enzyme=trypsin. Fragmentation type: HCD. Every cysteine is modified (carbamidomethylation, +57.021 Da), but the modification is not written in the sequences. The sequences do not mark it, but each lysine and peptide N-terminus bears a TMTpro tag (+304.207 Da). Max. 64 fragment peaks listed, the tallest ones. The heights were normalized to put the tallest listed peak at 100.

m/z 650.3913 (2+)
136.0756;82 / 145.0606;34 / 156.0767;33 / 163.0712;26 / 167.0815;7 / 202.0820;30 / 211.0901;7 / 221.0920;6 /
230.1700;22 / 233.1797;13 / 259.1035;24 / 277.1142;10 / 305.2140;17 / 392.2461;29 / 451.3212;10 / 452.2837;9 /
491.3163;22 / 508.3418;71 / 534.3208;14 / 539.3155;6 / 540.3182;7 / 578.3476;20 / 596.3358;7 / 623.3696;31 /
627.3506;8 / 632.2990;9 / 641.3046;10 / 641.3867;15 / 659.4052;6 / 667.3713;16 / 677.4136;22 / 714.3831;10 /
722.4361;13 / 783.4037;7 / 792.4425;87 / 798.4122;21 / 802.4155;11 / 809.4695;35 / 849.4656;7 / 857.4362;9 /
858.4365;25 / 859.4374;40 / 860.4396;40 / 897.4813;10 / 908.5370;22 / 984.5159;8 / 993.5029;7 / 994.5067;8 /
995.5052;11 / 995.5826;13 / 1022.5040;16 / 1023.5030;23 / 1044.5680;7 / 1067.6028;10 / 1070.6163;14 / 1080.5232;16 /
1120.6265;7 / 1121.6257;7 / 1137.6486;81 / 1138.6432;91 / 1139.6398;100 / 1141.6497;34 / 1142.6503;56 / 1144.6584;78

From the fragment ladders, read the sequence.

Charge 2+ and m/z 650.3913 put the neutral mass of the precursor at 1298.768 Da.

y series, read from the C-terminus, starting from water plus a proton (19.018):
y1 451.3212: +432.3034 = K(+304.21)
y2 508.3418: +57.0206 = G
y3 623.3696: +115.0278 = D
y4 722.4361: +99.0665 = V
y5 809.4695: +87.0334 = S
y6 908.5370: +99.0675 = V
From the last y ion to the intact peptide (MH+): 391.24 = S with the terminal +304.21

We read the b series from the N-terminus, starting from a proton (1.007):
b1 392.2461: +391.2388 = S with the terminal +304.21
b2 491.3163: +99.0702 = V
b3 578.3476: +87.0313 = S
b4 677.4136: +99.0660 = V
b5 792.4425: +115.0289 = D
b6 849.4656: +57.0231 = G
Step from the last b ion to MH+ less water: 432.30 = K(+304.21)

Sequence matched: SVSVDGK (theoretical mass 1298.769 Da).

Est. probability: 0.99
Assigned peaks: y1 = 451.32 | y2 = 508.34 | y3 = 623.37 | y4 = 722.44 | y5 = 809.47 | y6 = 908.54 | b1 = 392.25 | b2 = 491.32 | b3 = 578.35 | b4 = 677.41 | b5 = 792.44 | b6 = 849.47 | b4-H2O = 659.41 | precursor-H2O^2 = 641.39 | intact tag = 305.21